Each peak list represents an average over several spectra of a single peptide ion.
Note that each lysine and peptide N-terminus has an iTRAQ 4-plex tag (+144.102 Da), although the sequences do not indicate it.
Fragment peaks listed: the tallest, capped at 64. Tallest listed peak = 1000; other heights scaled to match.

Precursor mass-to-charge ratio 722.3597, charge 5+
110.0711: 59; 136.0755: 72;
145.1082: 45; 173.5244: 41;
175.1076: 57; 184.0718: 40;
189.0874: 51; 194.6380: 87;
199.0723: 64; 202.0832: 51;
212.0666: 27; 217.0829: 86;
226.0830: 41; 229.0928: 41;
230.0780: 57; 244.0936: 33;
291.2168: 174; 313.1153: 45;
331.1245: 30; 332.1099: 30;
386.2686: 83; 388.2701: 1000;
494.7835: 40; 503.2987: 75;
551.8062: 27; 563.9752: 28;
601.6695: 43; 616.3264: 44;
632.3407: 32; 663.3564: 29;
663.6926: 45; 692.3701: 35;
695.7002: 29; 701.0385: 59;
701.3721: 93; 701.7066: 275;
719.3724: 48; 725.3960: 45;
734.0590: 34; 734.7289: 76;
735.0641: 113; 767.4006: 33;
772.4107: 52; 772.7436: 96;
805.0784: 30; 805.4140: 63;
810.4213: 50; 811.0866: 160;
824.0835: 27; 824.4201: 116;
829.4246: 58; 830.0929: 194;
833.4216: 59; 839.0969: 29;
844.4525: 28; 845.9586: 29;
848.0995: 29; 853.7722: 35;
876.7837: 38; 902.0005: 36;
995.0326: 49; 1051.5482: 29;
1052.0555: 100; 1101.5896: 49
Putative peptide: LAEKEENEGEKLGENVNDGASENSEDPK, probability 0.99
Modifications: only the fixed ones | Chemical formula: C138[13C]12H243N39[15N]4O59 | Monoisotopic mass: 3606.7620 Da | Matched intensity: 72% | Backbone bonds with an ion: 18 of 27
Annotated peaks:
intact tag: 145.1082
int. NS-H2O: 184.0718
int. SE-CO: 189.0874
y2++: 194.6380
int. SE-H2O: 199.0723
int. NS: 202.0832
int. SE: 217.0829
int. EN-H2O: 226.0830
int. ND: 230.0780
int. EN: 244.0936
y1: 291.2168
int. SEN-H2O: 313.1153
int. SEN: 331.1245
int. SED: 332.1099
y2: 388.2701
b6++: 494.7835
y3: 503.2987
b7++: 551.8062
b11+++: 563.9752
b12+++: 601.6695
b8++: 616.3264
y4: 632.3407
b14+++: 663.6926
b15+++: 701.7066
y5: 719.3724
b16+++: 734.7289
b16+++ isotope: 735.0641
b17+++: 772.7436
b18+++: 811.0866
b19+++: 830.0929
y6: 833.4216
b20+++: 853.7722
b12++: 902.0005
b14++: 995.0326
b15++: 1052.0555
b16++: 1101.5896

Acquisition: The material is from Plasmodium falciparum. Ion dissociation was performed by HCD.